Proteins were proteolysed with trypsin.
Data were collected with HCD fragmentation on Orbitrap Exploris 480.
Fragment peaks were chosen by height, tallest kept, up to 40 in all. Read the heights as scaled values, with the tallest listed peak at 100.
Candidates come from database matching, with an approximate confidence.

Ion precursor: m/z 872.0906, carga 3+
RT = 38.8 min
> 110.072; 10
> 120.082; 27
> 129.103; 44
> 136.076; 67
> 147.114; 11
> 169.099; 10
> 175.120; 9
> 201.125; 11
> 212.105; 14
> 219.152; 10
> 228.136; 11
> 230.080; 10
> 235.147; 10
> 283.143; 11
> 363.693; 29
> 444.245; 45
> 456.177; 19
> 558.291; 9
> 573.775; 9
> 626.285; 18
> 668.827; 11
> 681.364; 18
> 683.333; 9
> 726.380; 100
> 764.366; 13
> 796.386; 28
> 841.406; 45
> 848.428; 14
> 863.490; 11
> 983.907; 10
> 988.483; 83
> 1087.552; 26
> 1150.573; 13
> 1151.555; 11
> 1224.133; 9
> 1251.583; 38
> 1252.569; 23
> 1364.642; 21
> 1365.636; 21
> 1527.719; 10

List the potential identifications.
FKIEYDPENDLYVFDPANPAEK (confident, 99%)

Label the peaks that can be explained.
726.380 [y7], 988.483 [y9], 136.076 [Imm-Y], 444.245 [y4], 841.406 [y8], 129.103 [y1-H2O], 363.693 [y7++], 796.386 [b6], 120.082 [Imm-F], 1087.552 [y10], 1365.636 [b11 13C], 1364.642 [b11], 456.177 [int DPEN], 626.285 [b10++], 681.364 [b5], 212.105 [int NP], 764.366 [b12++], 283.143 [int PAN], 147.114 [y1], 1527.719 [b12], 230.080 [int ND], 169.099 [int PA], 558.291 [y5]

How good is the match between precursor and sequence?
Theoretical m/z = 872.0831, thus error = +8.6 ppm.

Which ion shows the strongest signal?
The peak at m/z 726.380 belongs to y7, i.e. the last 7 residues (PANPAEK), charge 1+.

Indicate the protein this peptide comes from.
Uncharacterized protein (C3Y92_20585, A0A4P6HS23, Solidesulfovibrio carbinolicus), residues 99 to 120.

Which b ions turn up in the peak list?
b5, b6, b10, b11 and b12.